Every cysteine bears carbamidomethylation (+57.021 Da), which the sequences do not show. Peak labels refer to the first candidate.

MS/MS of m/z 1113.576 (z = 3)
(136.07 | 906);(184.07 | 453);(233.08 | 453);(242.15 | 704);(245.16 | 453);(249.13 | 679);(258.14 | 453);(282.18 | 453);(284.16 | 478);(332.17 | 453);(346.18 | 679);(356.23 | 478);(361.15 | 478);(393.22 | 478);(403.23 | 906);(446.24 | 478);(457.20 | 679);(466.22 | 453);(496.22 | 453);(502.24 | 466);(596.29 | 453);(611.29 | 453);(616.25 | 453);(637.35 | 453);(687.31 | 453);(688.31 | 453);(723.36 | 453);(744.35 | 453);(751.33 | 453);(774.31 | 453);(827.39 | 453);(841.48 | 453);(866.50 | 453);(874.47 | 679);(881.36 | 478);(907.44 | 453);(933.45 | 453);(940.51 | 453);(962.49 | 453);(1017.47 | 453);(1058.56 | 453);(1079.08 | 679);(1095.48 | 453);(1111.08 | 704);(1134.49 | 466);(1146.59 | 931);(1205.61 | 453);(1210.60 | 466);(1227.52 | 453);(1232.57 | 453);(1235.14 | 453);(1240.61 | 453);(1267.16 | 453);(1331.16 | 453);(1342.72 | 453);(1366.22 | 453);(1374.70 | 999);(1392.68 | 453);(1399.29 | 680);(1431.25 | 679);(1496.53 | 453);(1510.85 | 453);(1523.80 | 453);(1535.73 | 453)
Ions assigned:
1374.70	y_23++
1146.59	y_19++
136.07	imm Y
403.23	y_3
1111.08	y_18++
1431.25	y_24++
1210.60	y_20++
1267.16	y_21++
Ranked matches:
1. YSVQLSQLQAFINNLELELSQVRM[Oxidation]DIDR 0.90
Modifications: oxidation on M24
Formula: C145H236N40O48S
Intensity explained: 18%
Cleavages seen: 7 of 27
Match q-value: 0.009
Protein's organism: Cyprinus carpio
Order taken from the database: Y1-Q4, S6-Q7, F11-D25, I26-R28

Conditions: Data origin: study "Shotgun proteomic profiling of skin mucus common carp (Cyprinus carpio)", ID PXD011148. In terms of species, the sample is from Cyprinus carpio. Recorded for this sample: material: skin mucus; treatment: Ichthyophthirius multifiliis exposure by cohabitation; time: 9 days post-exposure; group: exposed 9 days. Protease for the digest: trypsin. Instrument | TripleTOF 5600.